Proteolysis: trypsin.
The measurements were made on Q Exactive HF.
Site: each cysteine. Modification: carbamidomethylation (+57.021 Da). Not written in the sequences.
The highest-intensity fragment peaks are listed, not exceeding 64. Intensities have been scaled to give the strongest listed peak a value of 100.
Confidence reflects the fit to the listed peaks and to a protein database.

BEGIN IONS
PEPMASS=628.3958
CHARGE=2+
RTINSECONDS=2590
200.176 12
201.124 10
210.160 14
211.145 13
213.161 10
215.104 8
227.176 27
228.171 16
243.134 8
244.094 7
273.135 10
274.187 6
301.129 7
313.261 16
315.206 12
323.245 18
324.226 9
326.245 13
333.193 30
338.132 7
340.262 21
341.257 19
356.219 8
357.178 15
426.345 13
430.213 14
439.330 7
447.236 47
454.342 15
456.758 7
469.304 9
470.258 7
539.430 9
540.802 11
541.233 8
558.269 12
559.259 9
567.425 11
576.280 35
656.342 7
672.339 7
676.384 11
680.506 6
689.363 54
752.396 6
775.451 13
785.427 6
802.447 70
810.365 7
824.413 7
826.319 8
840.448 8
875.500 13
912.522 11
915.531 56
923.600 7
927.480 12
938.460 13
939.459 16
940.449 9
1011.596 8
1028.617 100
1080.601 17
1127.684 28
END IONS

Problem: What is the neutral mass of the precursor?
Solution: Mass (neutral) 1254.777 Da, computed as (m/z − 1.00728) × 2.

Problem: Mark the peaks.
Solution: 1028.62 is y8, 802.45 is y6, 915.53 is y7, 689.36 is y5, 447.24 is y3, 576.28 is y4, 333.19 is y2, 1127.68 is y9, 227.18 is internal-LL, 340.26 is internal-LLL, 341.26 is b3, 323.25 is b3-H2O, 228.17 is b2, 313.26 is a3, 357.18 is internal-LEN, 454.34 is b4, 430.21 is y3-NH3, 210.16 is b2-H2O, 326.25 is internal-VLL, 426.35 is a4, 211.15 is b2-NH3, 558.27 is y4-H2O, 200.18 is a2, 567.43 is b5, 273.14 is internal-NW-CO, 213.16 is internal-VL, 324.23 is b3-NH3, 469.30 is internal-LLLE, 539.43 is a5, 356.22 is internal-LLE, 1011.60 is y8-NH3, 243.13 is internal-LE, 244.09 is internal-EN, 301.13 is internal-NW, 439.33 is internal-VLLL, 923.60 is b8, 672.34 is y5-NH3, 785.43 is y6-NH3, 680.51 is b6

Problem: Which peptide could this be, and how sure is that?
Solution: KVLLLLENWK [very high, 99%]